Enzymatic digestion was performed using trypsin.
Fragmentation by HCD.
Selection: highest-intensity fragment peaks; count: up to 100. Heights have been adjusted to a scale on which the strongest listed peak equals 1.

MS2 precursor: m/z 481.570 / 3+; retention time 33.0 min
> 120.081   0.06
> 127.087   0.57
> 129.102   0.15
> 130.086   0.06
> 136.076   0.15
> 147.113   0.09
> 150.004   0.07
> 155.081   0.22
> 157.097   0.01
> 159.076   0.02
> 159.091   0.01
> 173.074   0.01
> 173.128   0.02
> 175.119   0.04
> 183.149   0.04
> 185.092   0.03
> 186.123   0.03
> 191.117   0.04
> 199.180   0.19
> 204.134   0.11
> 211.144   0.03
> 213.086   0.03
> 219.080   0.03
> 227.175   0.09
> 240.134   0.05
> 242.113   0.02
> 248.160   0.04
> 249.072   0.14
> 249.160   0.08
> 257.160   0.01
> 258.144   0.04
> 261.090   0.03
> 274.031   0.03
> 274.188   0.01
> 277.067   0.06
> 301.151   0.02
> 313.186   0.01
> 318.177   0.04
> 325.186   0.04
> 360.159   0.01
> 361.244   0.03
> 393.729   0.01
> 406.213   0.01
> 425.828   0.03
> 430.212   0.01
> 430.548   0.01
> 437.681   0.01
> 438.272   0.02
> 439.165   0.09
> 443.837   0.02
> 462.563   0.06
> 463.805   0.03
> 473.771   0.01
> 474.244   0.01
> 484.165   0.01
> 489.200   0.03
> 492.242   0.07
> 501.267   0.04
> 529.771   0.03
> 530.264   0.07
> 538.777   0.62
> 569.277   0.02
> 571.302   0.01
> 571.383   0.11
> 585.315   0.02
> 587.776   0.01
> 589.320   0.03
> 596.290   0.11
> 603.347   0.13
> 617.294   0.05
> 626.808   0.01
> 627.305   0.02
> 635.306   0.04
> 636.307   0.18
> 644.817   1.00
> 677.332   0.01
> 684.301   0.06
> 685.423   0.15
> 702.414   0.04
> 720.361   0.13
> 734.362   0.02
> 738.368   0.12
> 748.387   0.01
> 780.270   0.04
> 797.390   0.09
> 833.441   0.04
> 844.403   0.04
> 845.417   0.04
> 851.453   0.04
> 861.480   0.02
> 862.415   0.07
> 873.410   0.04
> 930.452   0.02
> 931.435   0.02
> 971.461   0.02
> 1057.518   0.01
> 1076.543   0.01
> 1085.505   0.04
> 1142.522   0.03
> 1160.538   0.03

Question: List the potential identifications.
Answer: GPPDWRLESSNGK
Confidence: fairly confident
Alternative assignments: -

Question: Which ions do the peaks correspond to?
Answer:
m/z 644.817: y_11++
m/z 538.777: y_9++
m/z 127.087: a_2
m/z 155.081: b_2
m/z 636.307: y_11-NH3++
m/z 129.102: y_1-H2O
m/z 204.134: y_2
m/z 596.290: y_10++
m/z 797.390: internal-PDWRLE
m/z 147.113: y_1
m/z 492.242: y_5
m/z 530.264: y_9-NH3++
m/z 130.086: y_1-NH3
m/z 462.563: y_12+++
m/z 318.177: y_3
m/z 213.086: internal-PD
m/z 186.123: y_2-H2O
m/z 185.092: internal-PD-CO
m/z 529.771: y_9-H2O++
m/z 585.315: internal-WRLE
m/z 301.151: y_3-NH3
m/z 734.362: y_7
m/z 430.548: y_11+++ isotope
m/z 430.212: y_11+++
m/z 587.776: y_10-NH3++
m/z 159.091: imm(W)
m/z 1076.543: y_9
m/z 571.302: internal-DWRL